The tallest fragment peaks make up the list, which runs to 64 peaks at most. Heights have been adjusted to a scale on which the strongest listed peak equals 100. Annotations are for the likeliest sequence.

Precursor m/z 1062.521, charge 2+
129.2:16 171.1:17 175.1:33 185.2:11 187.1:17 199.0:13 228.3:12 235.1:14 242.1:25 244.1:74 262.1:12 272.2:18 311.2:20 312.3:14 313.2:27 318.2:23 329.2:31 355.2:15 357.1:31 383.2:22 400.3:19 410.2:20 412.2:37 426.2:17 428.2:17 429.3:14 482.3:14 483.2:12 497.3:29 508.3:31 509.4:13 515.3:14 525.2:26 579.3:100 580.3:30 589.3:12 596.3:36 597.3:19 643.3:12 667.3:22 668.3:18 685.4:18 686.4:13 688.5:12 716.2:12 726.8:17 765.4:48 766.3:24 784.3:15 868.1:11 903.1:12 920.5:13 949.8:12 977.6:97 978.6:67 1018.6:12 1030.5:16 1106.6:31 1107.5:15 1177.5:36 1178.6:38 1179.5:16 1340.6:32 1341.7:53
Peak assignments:
175.1	y1
187.1	b2
244.1	b3
329.2	a4
357.1	b4
400.3	a5
410.2	b5-H2O
428.2	b5
497.3	b6-H2O
508.3	y4
509.4	y4 13C
515.3	b6
579.3	y5
580.3	y5 13C
589.3	y11(2+)
596.3	b7-H2O
597.3	b7-H2O 13C
667.3	b8-H2O
685.4	b8
765.4	y7
766.3	y7 13C
977.6	y9
978.6	y9 13C
1018.6	b11
1106.6	y10
1107.5	y10 13C
1177.5	y11
1340.6	y12
1341.7	b14-H2O
Peptide call: DAGLASVAVYAEPDADAPHVR
Confidence: confident
Calculated monoisotopic mass: 2123.0283 Da; Bonds covered: 14 of 20; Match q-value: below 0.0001; Measured neutral mass: 2123.027 Da; Residues whose order the peaks leave open: D1-A2, V7-A8, P13-D14, A15-D16, P18-V20

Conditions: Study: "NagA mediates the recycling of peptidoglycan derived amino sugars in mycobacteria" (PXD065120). Species sampled: Mycolicibacterium smegmatis. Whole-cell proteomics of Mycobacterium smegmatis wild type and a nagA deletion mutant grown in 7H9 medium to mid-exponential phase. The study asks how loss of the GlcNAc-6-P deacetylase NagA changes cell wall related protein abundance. Sample conditions: material: whole cells; medium: Middlebrook 7H9; time: mid-exponential phase (OD600 0.8); genotype: wild type. The proteins had been digested by trypsin. Tandem mass spectra were obtained on Orbitrap Fusion. MS2 resolution: low (0.5 m/z tolerance).